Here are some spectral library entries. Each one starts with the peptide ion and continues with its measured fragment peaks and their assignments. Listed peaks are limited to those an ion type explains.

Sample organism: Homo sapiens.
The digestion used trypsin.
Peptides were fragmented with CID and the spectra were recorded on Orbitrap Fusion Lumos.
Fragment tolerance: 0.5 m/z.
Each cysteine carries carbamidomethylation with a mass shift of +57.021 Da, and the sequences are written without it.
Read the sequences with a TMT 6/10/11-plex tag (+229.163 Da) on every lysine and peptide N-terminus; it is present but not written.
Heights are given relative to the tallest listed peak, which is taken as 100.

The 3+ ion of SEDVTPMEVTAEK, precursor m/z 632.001
376.34 30 y1
377.36 8 y1 iso1
505.40 47 y2
506.40 14 y2 iso1
559.74 9 b8 2+
576.42 14 y3
577.43 7 y3 iso1
600.44 4 b9-H2O 2+
609.67 33 b9 2+
659.80 10 b10 2+
677.47 11 y4
678.46 7 y4 iso1
686.81 100 b11-H2O 2+
695.83 12 b11 2+
724.94 13 y11 2+
760.33 35 b12 2+
888.59 3 y6-NH3
Match confidence: very high

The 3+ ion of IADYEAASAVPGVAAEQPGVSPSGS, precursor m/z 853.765
329.17 2 y4-H2O
347.19 11 y4
416.24 5 y5-H2O
434.22 23 y5
446.72 9 b6 2+
482.32 6 b7 2+
561.34 13 b9 2+
610.93 38 b10 2+
661.40 3 y15-H2O 2+
669.36 7 y8-H2O
670.28 2 y8-H2O iso1
687.41 31 y8
737.42 15 b13 2+
773.01 9 b14 2+
808.47 6 b15 2+
815.56 12 y9
821.40 6 b5
873.09 3 b16 2+
892.52 3 b6
936.99 5 b17 2+
944.47 5 y10
963.61 5 b7
1014.26 2 b19 2+
1015.47 9 y11
1050.60 2 b8
1063.66 56 b20 2+
1086.56 8 y12
1098.19 4 b21-H2O 2+
1107.12 17 b21 2+
1121.65 11 b9
1220.73 100 b10
1221.70 11 b10 iso1
1321.67 9 y15-H2O
1339.72 36 y15
1340.71 4 y15 iso1
1473.85 7 b13
1544.87 3 b14
1745.00 2 b16
1872.92 4 b17
Match confidence: very high